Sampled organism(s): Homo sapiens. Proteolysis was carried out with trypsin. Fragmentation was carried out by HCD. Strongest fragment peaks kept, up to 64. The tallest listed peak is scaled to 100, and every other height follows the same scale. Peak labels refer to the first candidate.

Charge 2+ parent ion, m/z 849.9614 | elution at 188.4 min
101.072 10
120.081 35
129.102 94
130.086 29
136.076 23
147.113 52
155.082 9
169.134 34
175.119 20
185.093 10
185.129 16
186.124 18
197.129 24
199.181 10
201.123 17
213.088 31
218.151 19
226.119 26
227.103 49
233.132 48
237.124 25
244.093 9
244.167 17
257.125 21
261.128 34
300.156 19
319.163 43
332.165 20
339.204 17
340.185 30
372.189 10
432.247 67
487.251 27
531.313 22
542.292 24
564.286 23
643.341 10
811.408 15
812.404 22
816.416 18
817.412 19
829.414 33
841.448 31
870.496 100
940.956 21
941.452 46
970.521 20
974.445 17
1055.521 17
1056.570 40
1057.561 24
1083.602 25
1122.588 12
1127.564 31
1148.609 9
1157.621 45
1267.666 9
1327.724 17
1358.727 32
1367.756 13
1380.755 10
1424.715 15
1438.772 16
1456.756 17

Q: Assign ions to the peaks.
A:
147.113	y1+ +K
319.163	y3+ +GD
432.247	y4+ +I
531.313	y5+ +V
870.496	y8+ +PEL
1056.570	y9+ +W
1157.621	y10+ +T
1327.724	y12+ +GL
1456.756	y13+ +E
372.189	b3+ +KNE
542.292	b5+ +GL
643.341	b6+ +T
829.414	b7+ +W
1055.521	b9+ +PE
1267.666	b11+ +LV
1380.755	b12+ +I
129.102	y1-H2O+
130.086	y1-NH3+
1438.772	y13-H2O+
226.119	b2-NH3+
811.408	b7-H2O+
812.404	b7-NH3+
841.448	precursor-NH3++
300.156	internal-EGL
340.185	internal-PEL

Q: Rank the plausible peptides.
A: KNEGLTWPELVIGDK (confident, 99%)

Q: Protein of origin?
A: NudC domain-containing protein 1 (NUDCD1, Q96RS6), residues 351 to 365.

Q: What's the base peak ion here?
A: At m/z 870.496: y8+, corresponding to the last 8 residues (PELVIGDK), charge 1+.